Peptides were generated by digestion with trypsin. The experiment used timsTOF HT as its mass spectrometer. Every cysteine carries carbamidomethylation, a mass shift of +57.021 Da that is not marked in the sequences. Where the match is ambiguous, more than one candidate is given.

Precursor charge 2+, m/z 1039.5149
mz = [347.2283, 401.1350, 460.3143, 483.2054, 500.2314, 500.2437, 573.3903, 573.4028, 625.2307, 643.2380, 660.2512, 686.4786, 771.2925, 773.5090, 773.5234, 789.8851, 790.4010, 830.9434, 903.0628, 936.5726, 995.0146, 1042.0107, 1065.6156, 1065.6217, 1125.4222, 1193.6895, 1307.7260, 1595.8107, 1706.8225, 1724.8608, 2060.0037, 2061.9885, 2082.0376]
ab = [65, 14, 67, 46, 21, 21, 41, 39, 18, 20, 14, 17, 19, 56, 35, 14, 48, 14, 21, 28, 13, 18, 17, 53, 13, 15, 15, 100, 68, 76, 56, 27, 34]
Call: (pyro)-QEIECQNQEYSLLLSIK (confidence 0.99)
Modifications: cyclisation to pyroglutamate on the N-terminus
Precursor mass error: +5.5 ppm
Cleavages seen: 12 of 16
Observed mass: 2077.015 Da
Ion assignments: 347.2283 = y_3+ | 460.3143 = y_4+ | 483.2054 = b_4+ | 573.4028 = y_5+ | 625.2307 = b_5-H2O+ | 643.2380 = b_5+ | 686.4786 = y_6+ | 771.2925 = b_6+ | 773.5090 = y_7+ | 789.8851 = y_13-NH3++ | 936.5726 = y_8+ | 1065.6217 = y_9+ | 1125.4222 = b_9-NH3+ | 1193.6895 = y_10+ | 1307.7260 = y_11+ | 1595.8107 = y_13+ | 1706.8225 = y_14-H2O+ | 1724.8608 = y_14+